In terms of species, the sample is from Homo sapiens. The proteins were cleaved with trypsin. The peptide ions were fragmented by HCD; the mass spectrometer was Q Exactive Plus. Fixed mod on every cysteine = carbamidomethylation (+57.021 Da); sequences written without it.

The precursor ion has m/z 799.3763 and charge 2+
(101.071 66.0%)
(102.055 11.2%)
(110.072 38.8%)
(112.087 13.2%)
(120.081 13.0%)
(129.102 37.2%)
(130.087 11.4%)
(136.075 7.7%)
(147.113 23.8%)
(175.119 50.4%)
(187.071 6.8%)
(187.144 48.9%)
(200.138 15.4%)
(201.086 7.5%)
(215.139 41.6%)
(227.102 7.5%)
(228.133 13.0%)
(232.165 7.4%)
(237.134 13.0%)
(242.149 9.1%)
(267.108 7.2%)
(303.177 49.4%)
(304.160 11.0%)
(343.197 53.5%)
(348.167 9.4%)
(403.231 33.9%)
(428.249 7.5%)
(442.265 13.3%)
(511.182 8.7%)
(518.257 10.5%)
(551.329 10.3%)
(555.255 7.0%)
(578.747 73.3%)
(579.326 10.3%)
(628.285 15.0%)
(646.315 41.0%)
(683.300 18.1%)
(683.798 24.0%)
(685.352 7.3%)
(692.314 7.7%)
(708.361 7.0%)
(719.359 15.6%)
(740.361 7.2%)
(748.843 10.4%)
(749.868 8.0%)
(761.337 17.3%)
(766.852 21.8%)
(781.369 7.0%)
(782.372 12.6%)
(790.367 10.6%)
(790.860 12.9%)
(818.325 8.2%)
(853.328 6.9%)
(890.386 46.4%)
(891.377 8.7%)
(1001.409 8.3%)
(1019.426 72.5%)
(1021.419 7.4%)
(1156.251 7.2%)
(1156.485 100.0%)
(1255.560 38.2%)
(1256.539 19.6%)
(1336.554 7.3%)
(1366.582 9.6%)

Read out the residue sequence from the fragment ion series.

The uncharged mass of the precursor at m/z 799.3763 (2+) is 1596.738 Da.

The y series is read from the C-terminus and starts from water plus a proton (19.018):
y1 175.119: +156.101 = R
y2 304.160: +129.041 = E
y3 403.231: +99.071 = V
y4 518.257: +115.026 = D
y5 646.315: +128.058 = Q
y6 761.337: +115.022 = D
y7 890.386: +129.049 = E
y8 1019.426: +129.040 = E
y9 1156.485: +137.059 = H
y10 1255.560: +99.075 = V
What is left from the last y ion to MH+: 342.19 = a mass that would fit R + W

Stepping through the b ions from the N-terminus, beginning from a proton (1.007):
b2 215.139: +214.132 = a mass that would fit L/I + T
b3 343.197: +128.058 = Q
b4 442.265: +99.068 = V
b5 579.326: +137.061 = H
b6 708.361: +129.035 = E

That gives {214.132}QVHEEDQDVER; these steps do not settle the rest.

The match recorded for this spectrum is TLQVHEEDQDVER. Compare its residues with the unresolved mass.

TL weighs 214.132, for the gap of 214.132.
Peptide mass: 1596.738 Da (calculated).

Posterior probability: 99%
Fragment matches:
101.071 Imm-Q
102.055 Imm-E
110.072 Imm-H
112.087 Imm-R-NH3
175.119 y1+
187.144 a2+
200.138 internal QV-CO
215.139 b2+
228.133 internal QV
237.134 internal VH
242.149 internal LQ
267.108 internal HE
304.160 y2+
343.197 b3+
403.231 y3+
442.265 b4+
511.182 internal HEED
518.257 y4+
551.329 a5+
578.747 y9++
579.326 b5+
628.285 y10++
646.315 y5+
683.300 y11-H2O++
683.798 y11-NH3++
692.314 y11++
708.361 b6+
748.843 y12++
761.337 y6+
790.367 precursor-H2O++
790.860 precursor-NH3++
890.386 y7+
1001.409 y8-H2O+
1019.426 y8+
1156.485 y9+
1255.560 y10+
1366.582 y11-NH3+